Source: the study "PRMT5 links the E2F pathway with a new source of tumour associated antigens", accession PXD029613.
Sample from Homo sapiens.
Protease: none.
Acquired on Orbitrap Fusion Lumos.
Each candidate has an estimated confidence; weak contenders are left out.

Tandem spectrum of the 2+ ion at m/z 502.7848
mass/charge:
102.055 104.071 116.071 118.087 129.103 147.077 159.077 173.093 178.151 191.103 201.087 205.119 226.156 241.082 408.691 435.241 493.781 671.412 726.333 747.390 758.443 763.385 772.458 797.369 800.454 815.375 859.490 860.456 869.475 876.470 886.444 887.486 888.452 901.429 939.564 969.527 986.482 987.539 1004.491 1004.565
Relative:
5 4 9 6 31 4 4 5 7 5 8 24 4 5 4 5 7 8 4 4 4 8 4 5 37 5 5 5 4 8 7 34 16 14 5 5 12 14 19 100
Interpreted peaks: imm. E = 102.055; y1 = 118.087; y2 = 205.119; b8-H2O++ = 435.241; precursor-H2O++ = 493.781; b6 = 671.412; y7 = 763.385; a7 = 772.458; b7 = 800.454; a8 = 859.490; b8-H2O = 869.475; y8 = 876.470; b8 = 887.486; precursor = 1004.565
ID: KLKETAESV (prob. 0.99)
Theoretical neutral mass: 1003.5550 Da
Intensity explained: 55%
Backbone bonds with an ion: 5 of 8
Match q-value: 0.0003
Organism: Homo sapiens
Observed mass: 1003.555 Da